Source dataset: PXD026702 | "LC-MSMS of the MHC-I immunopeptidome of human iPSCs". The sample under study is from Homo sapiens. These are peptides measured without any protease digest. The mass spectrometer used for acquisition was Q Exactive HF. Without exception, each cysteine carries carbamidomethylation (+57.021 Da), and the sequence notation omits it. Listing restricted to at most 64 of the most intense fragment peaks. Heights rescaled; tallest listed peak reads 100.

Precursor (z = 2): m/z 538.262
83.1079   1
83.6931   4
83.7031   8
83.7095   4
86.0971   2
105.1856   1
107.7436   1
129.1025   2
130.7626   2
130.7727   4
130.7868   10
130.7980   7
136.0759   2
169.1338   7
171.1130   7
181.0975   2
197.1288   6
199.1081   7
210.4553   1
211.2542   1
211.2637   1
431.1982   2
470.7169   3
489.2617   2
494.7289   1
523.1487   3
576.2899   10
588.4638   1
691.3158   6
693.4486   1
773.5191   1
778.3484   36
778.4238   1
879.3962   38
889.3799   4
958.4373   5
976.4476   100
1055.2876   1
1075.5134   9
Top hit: VPTSDSQRW
Confidence: firm, 99%
Mods: none
Elemental formula: C46H70N14O16
Calculated mass: 1074.5094 Da
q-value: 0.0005
From protein: Activity-regulated cytoskeleton-associated protein (ARC, Q7LC44)
Neutral mass: 1074.509 Da
Residues the ladder does not order: Q7-W9
Fragment annotation:
83.1079   1 "?"
83.6931   4 "?"
83.7031   8 "?"
83.7095   4 "?"
86.0971   2 "?"
105.1856   1 "?"
107.7436   1 "?"
129.1025   2 "?"
130.7626   2 "?"
130.7727   4 "?"
130.7868   10 "?"
130.7980   7 "?"
136.0759   2 "?"
169.1338   7 "a2"
171.1130   7 "int PT-CO"
181.0975   2 "int PT-H2O"
197.1288   6 "b2"
199.1081   7 "int PT"
210.4553   1 "?"
211.2542   1 "?"
211.2637   1 "?"
431.1982   2 "y7-H2O^2"
470.7169   3 "?"
489.2617   2 "y3"
494.7289   1 "?"
523.1487   3 "?"
576.2899   10 "y4"
588.4638   1 "?"
691.3158   6 "y5"
693.4486   1 "?"
773.5191   1 "?"
778.3484   36 "y6"
778.4238   1 "?"
879.3962   38 "y7"
889.3799   4 "?"
958.4373   5 "y8-H2O"
976.4476   100 "y8"
1055.2876   1 "?"
1075.5134   9 "p"